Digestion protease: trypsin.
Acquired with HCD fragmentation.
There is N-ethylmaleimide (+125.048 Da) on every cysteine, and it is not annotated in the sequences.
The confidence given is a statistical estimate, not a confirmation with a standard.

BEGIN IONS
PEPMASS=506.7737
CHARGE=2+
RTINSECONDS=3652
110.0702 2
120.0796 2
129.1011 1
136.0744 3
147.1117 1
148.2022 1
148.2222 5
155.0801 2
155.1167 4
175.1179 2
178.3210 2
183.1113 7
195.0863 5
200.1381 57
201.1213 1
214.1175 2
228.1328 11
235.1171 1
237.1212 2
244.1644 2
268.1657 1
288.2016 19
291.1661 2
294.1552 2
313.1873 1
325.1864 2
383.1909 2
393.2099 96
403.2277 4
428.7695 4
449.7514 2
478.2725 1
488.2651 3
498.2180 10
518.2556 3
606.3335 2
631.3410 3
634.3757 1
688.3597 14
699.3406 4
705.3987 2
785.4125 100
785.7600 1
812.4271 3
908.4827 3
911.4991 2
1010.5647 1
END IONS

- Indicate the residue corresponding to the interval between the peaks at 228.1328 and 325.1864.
  The match is proline (P): gap 97.0536, residue mass 97.0528.

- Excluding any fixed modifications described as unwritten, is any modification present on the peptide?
  Modifications to report: none.

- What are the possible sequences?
  NLPGLDDLR (99%)

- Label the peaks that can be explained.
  {"175.12": "y1", "288.20": "y2", "403.23": "y3", "518.26": "y4", "631.34": "y5", "688.36": "y6", "785.41": "y7", "393.21": "y7 2+", "449.75": "y8 2+", "228.13": "b2", "325.19": "b3", "200.14": "a2", "155.08": "internal PG", "268.17": "internal LPG", "383.19": "internal PGLD", "498.22": "internal PGLDD"}

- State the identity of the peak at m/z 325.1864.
  m/z 325.1864 represents b3, namely the first 3 residues (NLP), charge 1+.

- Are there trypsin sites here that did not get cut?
  No missed cleavages.